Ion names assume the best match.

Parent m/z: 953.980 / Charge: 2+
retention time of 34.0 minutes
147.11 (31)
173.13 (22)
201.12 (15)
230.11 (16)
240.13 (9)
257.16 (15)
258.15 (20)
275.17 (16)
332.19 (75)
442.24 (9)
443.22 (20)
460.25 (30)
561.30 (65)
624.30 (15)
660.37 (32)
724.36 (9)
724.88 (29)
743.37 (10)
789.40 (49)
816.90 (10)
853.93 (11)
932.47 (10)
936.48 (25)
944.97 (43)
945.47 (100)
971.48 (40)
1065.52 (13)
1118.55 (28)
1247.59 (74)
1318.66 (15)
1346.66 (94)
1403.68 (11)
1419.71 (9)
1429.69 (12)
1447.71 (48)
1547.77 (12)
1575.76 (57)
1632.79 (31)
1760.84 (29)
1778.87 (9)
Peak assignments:
147.11: y1
275.17: y2
332.19: y3
460.25: y4
561.30: y5
660.37: y6
936.48: y8
1065.52: y9
724.88: y13 2+
853.93: y15 2+
201.12: b2
743.37: b7
971.48: b9
1118.55: b10
1247.59: b11
624.30: b11 2+
1346.66: b12
1447.71: b13
724.36: b13 2+
1575.76: b14
1632.79: b15
816.90: b15 2+
1760.84: b16
257.16: y2-H2O
258.15: y2-NH3
442.24: y4-H2O
443.22: y4-NH3
1429.69: b13-H2O
173.13: a2
1318.66: a12
1419.71: a13
1547.77: a14
944.97: prec-H2O 2+
945.47: prec-NH3 2+
230.11: internal TQ
ID: SLEEGARVEFEVTQGQK 99%
Mods: none; Chemical formula: C81H131N23O30; Bond coverage: 12 of 16; Organism: Cupriavidus necator; Neutral mass: 1905.945 Da; Stretches of unproven order: S1-L2, G5-R7

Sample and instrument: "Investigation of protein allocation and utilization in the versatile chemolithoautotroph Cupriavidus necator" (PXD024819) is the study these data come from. Derived from Cupriavidus necator H16. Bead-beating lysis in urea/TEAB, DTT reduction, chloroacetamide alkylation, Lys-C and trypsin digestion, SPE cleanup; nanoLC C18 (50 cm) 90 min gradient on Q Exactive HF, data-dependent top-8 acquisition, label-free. Sample conditions: strain: H16 (DSM 428); genome: GCA_000009285.2; material: whole cells; setting: chemostat steady state; medium: minimal medium, ammonium limitation (fructose carbon source); dilution rate: 0.20 per hour. Proteolysis: trypsin. Recorded with HCD fragmentation (instrument: Q Exactive HF).